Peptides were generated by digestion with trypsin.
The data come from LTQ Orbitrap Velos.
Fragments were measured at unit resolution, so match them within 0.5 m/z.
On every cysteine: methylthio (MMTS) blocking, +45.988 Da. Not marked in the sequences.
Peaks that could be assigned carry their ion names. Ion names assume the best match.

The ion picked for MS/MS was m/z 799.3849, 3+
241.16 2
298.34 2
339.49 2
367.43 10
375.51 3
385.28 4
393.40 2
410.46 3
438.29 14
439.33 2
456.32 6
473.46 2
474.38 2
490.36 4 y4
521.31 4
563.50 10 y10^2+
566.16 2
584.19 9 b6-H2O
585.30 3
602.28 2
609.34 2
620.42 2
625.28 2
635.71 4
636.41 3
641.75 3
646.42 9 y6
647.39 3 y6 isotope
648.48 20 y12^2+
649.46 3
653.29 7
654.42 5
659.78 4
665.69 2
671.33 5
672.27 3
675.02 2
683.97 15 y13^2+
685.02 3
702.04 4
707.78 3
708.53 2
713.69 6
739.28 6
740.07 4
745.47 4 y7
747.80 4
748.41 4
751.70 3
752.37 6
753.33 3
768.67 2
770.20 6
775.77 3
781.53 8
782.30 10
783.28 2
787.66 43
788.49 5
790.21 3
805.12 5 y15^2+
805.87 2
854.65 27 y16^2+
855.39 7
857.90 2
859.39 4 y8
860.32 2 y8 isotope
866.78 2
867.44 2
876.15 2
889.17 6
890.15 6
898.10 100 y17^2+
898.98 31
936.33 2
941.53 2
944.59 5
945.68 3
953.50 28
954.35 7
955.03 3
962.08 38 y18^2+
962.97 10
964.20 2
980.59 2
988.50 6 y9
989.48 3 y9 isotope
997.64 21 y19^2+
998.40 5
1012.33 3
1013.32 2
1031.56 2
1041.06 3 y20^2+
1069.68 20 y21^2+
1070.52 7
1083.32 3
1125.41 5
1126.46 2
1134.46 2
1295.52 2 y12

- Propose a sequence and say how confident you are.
  EEGSAQSVNQAGIHENVGVDISR, probability 99%

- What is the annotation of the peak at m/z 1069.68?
  It is y21^2+ at m/z 1069.68: the last 21 residues (GSAQSVNQAGIHENVGVDISR), charge 2+.